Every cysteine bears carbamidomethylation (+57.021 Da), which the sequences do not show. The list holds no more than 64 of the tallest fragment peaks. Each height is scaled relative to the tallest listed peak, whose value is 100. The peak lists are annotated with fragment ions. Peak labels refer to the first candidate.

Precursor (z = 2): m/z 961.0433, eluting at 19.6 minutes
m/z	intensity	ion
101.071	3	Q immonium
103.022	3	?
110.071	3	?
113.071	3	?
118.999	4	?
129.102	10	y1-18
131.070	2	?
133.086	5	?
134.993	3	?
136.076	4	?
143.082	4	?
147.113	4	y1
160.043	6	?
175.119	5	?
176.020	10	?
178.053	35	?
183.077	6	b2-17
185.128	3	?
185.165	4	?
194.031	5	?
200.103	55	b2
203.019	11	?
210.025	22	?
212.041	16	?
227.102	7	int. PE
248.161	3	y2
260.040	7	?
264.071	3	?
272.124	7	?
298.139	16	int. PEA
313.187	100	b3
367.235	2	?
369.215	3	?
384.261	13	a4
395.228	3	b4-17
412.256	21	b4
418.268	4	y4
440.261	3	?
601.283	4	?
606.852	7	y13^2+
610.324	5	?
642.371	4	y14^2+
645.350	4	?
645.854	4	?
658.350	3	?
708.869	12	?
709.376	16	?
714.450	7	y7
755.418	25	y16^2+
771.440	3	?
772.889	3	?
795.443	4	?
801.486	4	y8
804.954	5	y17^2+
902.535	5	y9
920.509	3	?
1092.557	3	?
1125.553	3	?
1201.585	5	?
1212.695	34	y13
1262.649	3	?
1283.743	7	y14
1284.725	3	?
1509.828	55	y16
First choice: AQLVPEAPGGVTSPAKGITK (prob. 99%)
Molecular formula: C85H145N23O27
Calculated mass: 1920.0680 Da
Mass error: +2.1 ppm
Explained intensity: 61%
Bonds covered: 11 of 19
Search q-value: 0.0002
From protein: Testis-specific serine kinase substrate (Tsks, O54887)
Protein's organism: Mus musculus

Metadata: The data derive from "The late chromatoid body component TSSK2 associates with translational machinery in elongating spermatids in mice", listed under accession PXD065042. organism=Mus musculus. The study asks what the late chromatoid body does in elongating mouse spermatids, by identifying proteins that interact with its marker kinase TSSK2. TSSK2 complexes were immunoprecipitated from adult mouse testis lysate in two replicates and compared with a control mouse IgG immunoprecipitation by LC-MS/MS. Digested with trypsin. Fragment spectra were generated by HCD and measured on Q Exactive HF.